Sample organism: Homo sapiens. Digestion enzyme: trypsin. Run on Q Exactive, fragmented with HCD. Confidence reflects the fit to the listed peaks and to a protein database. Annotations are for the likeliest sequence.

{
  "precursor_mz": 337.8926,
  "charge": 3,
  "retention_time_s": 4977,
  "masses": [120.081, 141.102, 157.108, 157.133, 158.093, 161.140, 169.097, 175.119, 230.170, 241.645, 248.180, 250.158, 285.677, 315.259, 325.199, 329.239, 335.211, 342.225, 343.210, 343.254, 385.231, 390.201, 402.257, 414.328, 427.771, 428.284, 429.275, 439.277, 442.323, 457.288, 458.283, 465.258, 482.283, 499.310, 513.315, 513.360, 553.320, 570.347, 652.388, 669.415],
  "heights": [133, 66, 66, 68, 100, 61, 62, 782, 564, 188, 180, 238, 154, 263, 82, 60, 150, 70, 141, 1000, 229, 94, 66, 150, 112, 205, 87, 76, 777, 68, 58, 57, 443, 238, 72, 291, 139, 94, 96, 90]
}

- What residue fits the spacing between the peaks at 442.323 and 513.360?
  The gap comes to 71.037. The residue that fits is alanine (A), residue mass 71.037.

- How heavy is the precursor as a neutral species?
  The neutral mass is 1010.656 Da, from (m/z − 1.00728) × 3.

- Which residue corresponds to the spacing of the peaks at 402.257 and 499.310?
  The separation is 97.053, consistent with proline (P) at residue mass 97.053.

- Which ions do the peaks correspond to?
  {"175.12": "y(1) +R", "402.26": "y(3) +AR", "499.31": "y(4) +P", "250.16": "y(4)^2+", "570.35": "y(5) +A", "285.68": "y(5)^2+", "669.42": "y(6) +V", "335.21": "y(6)^2+", "343.25": "b(1) +[TMT6plex]-L", "442.32": "b(2) +V", "513.36": "b(3) +A", "157.11": "y(1)-18", "158.09": "y(1)-17", "385.23": "y(3)-17", "482.28": "y(4)-17", "241.65": "y(4)-17^2+", "553.32": "y(5)-17", "652.39": "y(6)-17", "315.26": "a(1)", "414.33": "a(2)", "141.10": "internal AP-28", "169.10": "internal AP", "325.20": "internal PAR", "230.17": "whole tag"}

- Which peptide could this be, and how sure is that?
  [TMT6plex]-LVAPARR, probability 0.99